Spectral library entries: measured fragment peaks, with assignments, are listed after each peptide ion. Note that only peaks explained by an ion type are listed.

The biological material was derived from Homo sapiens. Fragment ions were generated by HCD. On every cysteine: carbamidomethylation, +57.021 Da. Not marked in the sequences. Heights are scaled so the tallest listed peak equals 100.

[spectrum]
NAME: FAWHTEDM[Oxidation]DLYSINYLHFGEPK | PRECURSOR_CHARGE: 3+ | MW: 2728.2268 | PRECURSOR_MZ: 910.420
#mz  Intensity [%]  Annotation
110.072  18  Imm-H
120.081  31  Imm-F
129.103  17  y1-H2O
130.087  12  y1-NH3
136.076  57  Imm-Y
147.113  17  y1
159.092  19  Imm-W
173.130  10  internal SI-CO
201.123  13  internal SI
226.155  10  y2-H2O
244.166  100  y2
430.233  13  y4
542.252  14  b4
575.220  36  b9++
575.724  37  b9++ M+1
577.298  34  y5
714.357  45  y6
827.434  39  y7
990.495  37  y8
1104.559  83  y9
1149.424  68  b9
1217.621  13  y10
1262.519  18  b10
1304.666  39  y11
ID confidence: firm, 99%

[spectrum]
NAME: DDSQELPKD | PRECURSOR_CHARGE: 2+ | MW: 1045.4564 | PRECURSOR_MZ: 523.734
#mz  Intensity [%]  Annotation
203.065  24  a2
216.098  12  internal SQ
226.155  53  internal PK
231.061  30  b2
245.113  3  y2-NH3
258.108  3  internal QE
262.142  7  y2
345.142  5  internal SQE
356.187  5  y6-H2O++
359.191  100  y3
472.275  23  y4
583.309  6  y5-H2O
601.320  24  y5
712.354  7  y6-NH3
816.408  23  y7
ID confidence: firm, 99%

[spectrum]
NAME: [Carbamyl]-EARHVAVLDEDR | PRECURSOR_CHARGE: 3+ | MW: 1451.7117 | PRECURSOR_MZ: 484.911
#mz  Intensity [%]  Annotation
175.119  98  y1
269.130  25  b4++
290.145  37  y2
318.664  48  b5++
345.179  19  b6-H2O++
354.182  72  b6++
400.193  22  b3
403.717  16  b7++
419.188  47  y3
519.244  27  b4-H2O
534.213  60  y4
537.253  100  b4
647.299  92  y5
707.357  29  b6
746.366  62  y6
817.405  59  y7
ID confidence: firm, 99%

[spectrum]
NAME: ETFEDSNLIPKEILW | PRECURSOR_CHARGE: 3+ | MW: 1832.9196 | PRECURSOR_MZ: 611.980
#mz  Intensity [%]  Annotation
120.081  71  Imm-F
203.102  7  a2
213.086  9  b2-H2O
221.128  5  internal TF-CO
249.123  11  internal TF
277.118  12  internal FE
315.166  7  internal SNL
317.109  9  internal DSN
393.228  13  y6++
430.192  13  internal DSNL
560.306  8  y4
606.848  9  y10++
664.364  26  y11++
719.877  9  y12-H2O++
728.884  18  y12++
767.443  6  y6-H2O
785.449  100  y6
802.419  9  y13++
898.533  17  y7
ID confidence: firm, 99%

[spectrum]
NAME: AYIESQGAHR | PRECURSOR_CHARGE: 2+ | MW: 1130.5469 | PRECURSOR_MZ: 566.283
#mz  Intensity [%]  Annotation
110.072  6  Imm-H
136.076  67  Imm-Y
175.120  30  y1
207.114  100  a2
215.140  14  internal IE-CO
235.109  77  b2
243.135  18  internal IE
295.152  3  y2-NH3
312.180  11  y2
348.192  11  b3
383.217  2  y3
440.238  27  y4
551.271  14  y5-NH3
568.297  73  y5
655.329  44  y6
784.371  32  y7
897.461  9  y8
ID confidence: firm, 99%

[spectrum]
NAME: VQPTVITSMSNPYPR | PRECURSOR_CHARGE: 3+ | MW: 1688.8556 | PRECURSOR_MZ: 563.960
#mz  Intensity [%]  Annotation
171.112  5  internal PT-CO
175.118  8  y1
181.096  20  internal PT-H2O
191.084  4  internal SM-CO
199.107  8  internal PT
202.081  3  internal SN
211.107  21  b2-NH3
219.078  3  internal SM
228.133  31  b2
255.144  14  y2-NH3
266.646  12  y4++
272.170  24  y2
280.164  25  internal PTV-H2O
298.175  16  internal PTV
409.205  4  b4-NH3
411.258  9  internal PTVI
435.233  8  y3
507.291  7  b5-H2O
515.263  3  y4-NH3
525.301  10  b5
532.285  100  y4
629.303  5  y5-NH3
638.384  4  b6
646.327  18  y5
733.359  33  y6
864.400  7  y7
951.429  10  y8
1035.454  4  y9-NH3
1052.477  13  y9
1165.566  5  y10
ID confidence: good, 90%